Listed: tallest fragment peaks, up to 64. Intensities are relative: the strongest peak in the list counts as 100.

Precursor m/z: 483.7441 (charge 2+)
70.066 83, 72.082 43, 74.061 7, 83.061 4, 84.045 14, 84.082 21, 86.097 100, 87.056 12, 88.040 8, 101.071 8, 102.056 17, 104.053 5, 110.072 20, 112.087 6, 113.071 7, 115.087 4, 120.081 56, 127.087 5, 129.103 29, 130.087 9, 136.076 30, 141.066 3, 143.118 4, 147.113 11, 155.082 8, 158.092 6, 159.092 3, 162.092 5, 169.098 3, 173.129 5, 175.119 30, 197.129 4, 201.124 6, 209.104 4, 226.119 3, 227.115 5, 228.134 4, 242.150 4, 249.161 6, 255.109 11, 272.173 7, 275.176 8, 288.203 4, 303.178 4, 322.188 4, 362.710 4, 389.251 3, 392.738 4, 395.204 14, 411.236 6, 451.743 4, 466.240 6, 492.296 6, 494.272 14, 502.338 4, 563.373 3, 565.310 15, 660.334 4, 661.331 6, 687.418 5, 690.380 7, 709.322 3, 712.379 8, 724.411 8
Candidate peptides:
* [+26.0157]-NNFAVGYR: 90%
Modifications: an acetaldehyde adduct on the N-terminus | Monoisotopic mass: 965.4719 Da | Error: +1.8 ppm | Bond coverage: 6 of 7 | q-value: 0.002 | Organism: Homo sapiens | Precursor neutral mass: 965.474 Da | Order taken from the database: G6-Y7
Ion assignments: 175.119 -> y(1), 395.204 -> y(3), 494.272 -> y(4), 565.310 -> y(5), 712.379 -> y(6), 141.066 -> b(1), 255.109 -> b(2), 158.092 -> y(1)-NH3, 113.071 -> a(1), 227.115 -> a(2), 228.134 -> int AVG, 72.082 -> immonium V, 87.056 -> immonium N, 112.087 -> immonium R-NH3, 120.081 -> immonium F, 136.076 -> immonium Y

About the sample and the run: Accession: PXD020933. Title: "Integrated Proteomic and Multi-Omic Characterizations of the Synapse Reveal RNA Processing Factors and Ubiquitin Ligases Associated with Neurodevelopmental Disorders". Species in the dataset: Homo sapiens and Mus musculus. Sample conditions: strain: hiPSC-derived induced neurons; material: induced neurons; time: 3 weeks; extract: postsynaptic density fraction. The digest was prepared with trypsin. Recorded with HCD fragmentation (instrument: Q Exactive).